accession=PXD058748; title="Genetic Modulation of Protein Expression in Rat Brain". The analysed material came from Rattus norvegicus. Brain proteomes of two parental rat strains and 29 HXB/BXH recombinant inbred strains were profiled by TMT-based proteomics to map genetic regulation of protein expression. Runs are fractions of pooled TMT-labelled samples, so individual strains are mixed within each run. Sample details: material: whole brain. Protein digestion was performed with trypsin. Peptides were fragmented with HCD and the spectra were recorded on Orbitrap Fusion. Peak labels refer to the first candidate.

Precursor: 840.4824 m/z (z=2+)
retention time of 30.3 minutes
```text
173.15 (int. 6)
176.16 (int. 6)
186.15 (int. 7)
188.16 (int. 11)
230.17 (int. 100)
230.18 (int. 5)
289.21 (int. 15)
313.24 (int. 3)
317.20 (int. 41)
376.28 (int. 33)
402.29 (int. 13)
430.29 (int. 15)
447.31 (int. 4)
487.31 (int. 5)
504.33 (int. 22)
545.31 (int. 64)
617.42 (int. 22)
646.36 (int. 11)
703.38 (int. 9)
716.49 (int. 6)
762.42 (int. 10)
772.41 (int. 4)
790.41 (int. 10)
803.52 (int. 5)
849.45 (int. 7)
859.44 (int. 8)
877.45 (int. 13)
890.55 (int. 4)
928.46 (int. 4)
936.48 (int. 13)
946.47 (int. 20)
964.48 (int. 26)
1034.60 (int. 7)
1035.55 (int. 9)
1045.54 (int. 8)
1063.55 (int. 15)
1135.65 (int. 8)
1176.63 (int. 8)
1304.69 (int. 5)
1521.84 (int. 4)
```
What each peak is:
y1 +K(tmt)	376.28
y2 +Q	504.33
y3 +L	617.42
y4 +V	716.49
y5 +S	803.52
y6 +S	890.55
y8 +GS	1034.60
y9 +T	1135.65
b1 +(tmt)-S	317.20
b2 +L	430.29
b3 +D	545.31
b4 +T	646.36
b5 +G	703.38
b6 +S	790.41
b7 +S	877.45
b8 +S	964.48
b9 +V	1063.55
b10 +L	1176.63
b11 +Q	1304.69
y2-17	487.31
b6-18	772.41
b7-18	859.44
b8-18	946.47
b9-18	1045.54
a1	289.21
a2	402.29
a6	762.42
a7	849.45
a8	936.48
a9	1035.55
intact tag	230.17
Matches:
1) (tmt)-SLDTGSSSVLQK(tmt) (confidence 0.99)
Modified residues: a TMT 6/10/11-plex tag on the N-terminus and a TMT 6/10/11-plex tag on K12 | Chemical formula: C66[13C]8H128N16[15N]2O25 | Calculated mass: 1678.9507 Da | Precursor mass error: -0.3 ppm | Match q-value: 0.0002 | Measured neutral mass: 1678.950 Da | Order not shown by the fragments: none